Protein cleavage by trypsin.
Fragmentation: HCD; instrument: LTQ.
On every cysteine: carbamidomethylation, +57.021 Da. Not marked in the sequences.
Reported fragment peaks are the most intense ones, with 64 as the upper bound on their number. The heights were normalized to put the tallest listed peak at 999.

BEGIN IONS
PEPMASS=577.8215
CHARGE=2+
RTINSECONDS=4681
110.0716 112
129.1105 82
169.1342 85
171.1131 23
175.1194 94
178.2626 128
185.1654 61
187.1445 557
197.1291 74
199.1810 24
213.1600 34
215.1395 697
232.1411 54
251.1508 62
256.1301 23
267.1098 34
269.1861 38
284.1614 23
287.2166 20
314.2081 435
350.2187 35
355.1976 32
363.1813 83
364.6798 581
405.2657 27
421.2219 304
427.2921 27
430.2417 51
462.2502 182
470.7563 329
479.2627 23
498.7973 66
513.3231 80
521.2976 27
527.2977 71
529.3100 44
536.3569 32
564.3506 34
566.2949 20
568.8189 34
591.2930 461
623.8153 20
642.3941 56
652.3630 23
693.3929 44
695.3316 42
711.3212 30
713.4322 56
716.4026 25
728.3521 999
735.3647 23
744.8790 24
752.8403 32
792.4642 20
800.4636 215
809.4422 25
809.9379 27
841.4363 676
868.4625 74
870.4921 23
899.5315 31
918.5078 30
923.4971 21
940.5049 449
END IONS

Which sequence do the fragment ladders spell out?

Precursor m/z 577.8215, charge 2+, neutral mass 1153.628 Da.

y-ion series, C-terminus onward, starting at 19.018 (water plus a proton):
y1 175.1194: +156.1016 = R
y2 232.1411: +57.0217 = G
y3 363.1813: +131.0402 = M
y4 462.2502: +99.0689 = V
y5 591.2930: +129.0428 = E
y6 728.3521: +137.0591 = H
y7 841.4363: +113.0842 = L/I
y8 940.5049: +99.0686 = V
Delta (MH+ - last y): 214.13 = a gap, perhaps L/I + T

b-ion ladder, read starting at the N-terminus, from a single proton (1.007):
b2 215.1395: +214.1322 = a gap, perhaps L/I + T
b3 314.2081: +99.0686 = V
b4 427.2921: +113.0840 = L/I
b5 564.3506: +137.0585 = H
b6 693.3929: +129.0423 = E
b7 792.4642: +99.0713 = V
b8 923.4971: +131.0329 = M
MH+ minus water minus the last b ion: 213.13 = a gap, perhaps G + R, or N + V

Together the steps give {214.1322}VLHEVMGR, with each open stretch written as its mass. L = Leu or Ile.

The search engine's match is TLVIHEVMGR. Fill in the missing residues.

214.1322 = TL (calculated 214.132)
Calculated mass 1153.628 Da; observed 1153.628 Da.

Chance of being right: 0.99
What each peak is: 175.1194 [y(1)], 232.1411 [y(2)], 363.1813 [y(3)], 462.2502 [y(4)], 591.2930 [y(5)], 728.3521 [y(6)], 364.6798 [y(6)++], 841.4363 [y(7)], 421.2219 [y(7)++], 940.5049 [y(8)], 470.7563 [y(8)++], 527.2977 [y(9)++], 215.1395 [b(2)], 314.2081 [b(3)], 427.2921 [b(4)], 564.3506 [b(5)], 693.3929 [b(6)], 792.4642 [b(7)], 923.4971 [b(8)], 711.3212 [y(6)-NH3], 197.1291 [b(2)-H2O], 187.1445 [a(2)], 536.3569 [a(5)], 568.8189 [precursor-H2O++], 185.1654 [internal LV-CO], 213.1600 [internal LV], 251.1508 [internal IH], 267.1098 [internal HE], 350.2187 [internal VIH], 479.2627 [internal VIHE], 110.0716 [Imm-H]